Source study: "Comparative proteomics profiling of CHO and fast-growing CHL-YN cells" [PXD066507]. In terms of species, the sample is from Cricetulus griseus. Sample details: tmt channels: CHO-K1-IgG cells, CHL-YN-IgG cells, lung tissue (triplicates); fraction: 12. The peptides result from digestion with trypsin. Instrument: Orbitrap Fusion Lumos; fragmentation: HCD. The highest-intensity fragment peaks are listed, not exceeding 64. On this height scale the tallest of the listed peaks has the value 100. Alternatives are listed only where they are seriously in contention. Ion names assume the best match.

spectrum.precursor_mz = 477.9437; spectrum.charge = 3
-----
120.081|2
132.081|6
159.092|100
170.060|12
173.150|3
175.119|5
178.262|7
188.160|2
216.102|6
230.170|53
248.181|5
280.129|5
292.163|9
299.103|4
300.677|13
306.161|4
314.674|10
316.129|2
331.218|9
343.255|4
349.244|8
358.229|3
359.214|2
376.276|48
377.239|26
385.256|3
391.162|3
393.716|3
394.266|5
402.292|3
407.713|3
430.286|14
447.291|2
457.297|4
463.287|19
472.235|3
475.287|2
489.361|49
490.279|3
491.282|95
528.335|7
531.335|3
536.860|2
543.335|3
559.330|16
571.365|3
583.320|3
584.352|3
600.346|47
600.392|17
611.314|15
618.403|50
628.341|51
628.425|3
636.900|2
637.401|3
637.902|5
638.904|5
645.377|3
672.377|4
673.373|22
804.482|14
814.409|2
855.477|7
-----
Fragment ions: imm(F) 120.081; imm(W) 159.092; cleaved tag 230.170; b3-NH3^2 306.161; b3^2 314.674; internal WE 316.129; a1 349.244; y1 376.276; b1 377.239; b4^2 407.713; a2 463.287; b5^2 472.235; y2 489.361; b2 491.282; a3 600.346; y3-H2O 600.392; b3-NH3 611.314; y3 618.403; b3 628.341; y4 804.482
ID: [+229.1629]-FNHWELK[+229.1629] (99%)
PTMs: a TMT 6/10/11-plex tag on the N-terminus and a TMT 6/10/11-plex tag on K7
Monoisotopic mass: 1430.8076 Da
Cleavages seen: 6 of 6
Measured neutral mass: 1430.809 Da
Order taken from the database: none